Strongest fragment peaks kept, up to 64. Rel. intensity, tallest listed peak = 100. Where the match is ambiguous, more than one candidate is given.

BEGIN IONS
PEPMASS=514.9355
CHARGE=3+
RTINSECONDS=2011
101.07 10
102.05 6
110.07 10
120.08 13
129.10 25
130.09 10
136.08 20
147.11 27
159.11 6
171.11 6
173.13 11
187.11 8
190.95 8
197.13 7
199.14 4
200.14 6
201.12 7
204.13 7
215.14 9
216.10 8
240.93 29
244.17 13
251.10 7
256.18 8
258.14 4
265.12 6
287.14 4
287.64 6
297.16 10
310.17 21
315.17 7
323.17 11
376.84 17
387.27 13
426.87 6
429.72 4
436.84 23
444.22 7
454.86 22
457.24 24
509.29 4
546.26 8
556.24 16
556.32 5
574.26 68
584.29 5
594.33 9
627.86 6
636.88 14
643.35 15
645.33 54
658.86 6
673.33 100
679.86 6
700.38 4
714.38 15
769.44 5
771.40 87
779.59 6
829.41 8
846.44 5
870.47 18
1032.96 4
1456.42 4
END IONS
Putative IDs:
1. TRDGGSVVGASVFYK, 99%
Modifications: none | Monoisotopic mass: 1541.7838 Da | Error: +0.6 ppm | Backbone bonds with an ion: 9 of 14 | Neutral mass: 1541.785 Da | Order taken from the database: T1-S6
Peak labels: 147.11 y1; 310.17 y2; 457.24 y3; 556.32 y4; 643.35 y5; 714.38 y6; 771.40 y7; 870.47 y8; 574.26 b6; 673.33 b7; 829.41 b9; 129.10 y1-H2O; 130.09 y1-NH3; 556.24 b6-H2O; 546.26 a6; 645.33 a7; 159.11 int. SV-CO; 187.11 int. SV; 199.14 int. VV; 216.10 int. GAS; 258.14 int. ASV; 315.17 int. VGAS; 120.08 Imm-F; 136.08 Imm-Y

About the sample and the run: Taxonomy: Homo sapiens. Proteins were subjected to digestion with trypsin. Fragment ions were generated by HCD.